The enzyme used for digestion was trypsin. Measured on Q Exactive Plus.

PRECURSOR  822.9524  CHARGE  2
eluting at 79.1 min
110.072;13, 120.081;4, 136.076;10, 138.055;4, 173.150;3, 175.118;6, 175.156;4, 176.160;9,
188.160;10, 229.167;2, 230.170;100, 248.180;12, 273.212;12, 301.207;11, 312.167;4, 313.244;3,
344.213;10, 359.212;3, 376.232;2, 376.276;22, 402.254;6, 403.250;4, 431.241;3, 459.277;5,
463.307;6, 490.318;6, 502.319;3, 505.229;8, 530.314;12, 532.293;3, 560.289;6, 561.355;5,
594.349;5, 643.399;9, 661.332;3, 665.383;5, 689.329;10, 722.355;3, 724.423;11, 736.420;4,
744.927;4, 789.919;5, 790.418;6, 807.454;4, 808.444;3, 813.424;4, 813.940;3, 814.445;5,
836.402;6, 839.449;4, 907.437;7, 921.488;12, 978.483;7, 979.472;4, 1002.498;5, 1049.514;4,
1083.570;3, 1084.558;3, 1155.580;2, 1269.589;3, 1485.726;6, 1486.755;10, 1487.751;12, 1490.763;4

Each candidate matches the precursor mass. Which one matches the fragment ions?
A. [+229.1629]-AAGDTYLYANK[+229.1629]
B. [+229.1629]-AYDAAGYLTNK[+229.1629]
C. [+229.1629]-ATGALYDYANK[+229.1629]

C, which is [+229.1629]-ATGALYDYANK[+229.1629]. Matched b and y ions per candidate: 8 for A, 4 for B and 14 for C.

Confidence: 99%
Peaks accounted for: {"136.08": "imm Y", "230.17": "whole tag", "273.21": "a1", "301.21": "b1", "376.28": "y1", "402.25": "b2", "459.28": "b3", "490.32": "y2", "502.32": "a4", "530.31": "b4", "561.36": "y3", "643.40": "b5", "724.42": "y4", "813.94": "precursor-H2O 2+", "814.45": "precursor-NH3 2+", "839.45": "y5", "921.49": "b7", "1002.50": "y6", "1084.56": "b8", "1155.58": "b9"}
Likely co-fragmented peptide: [+229.1629]-NSEEFAAAMSK[+229.1629] (2+, m/z 821.93): y2 463.31, b3 560.29, y3 594.35, y4 665.38, b4 689.33, y5 736.42, y6 807.45, b5 836.40, b6 907.44, b8 1049.51, y8 1083.57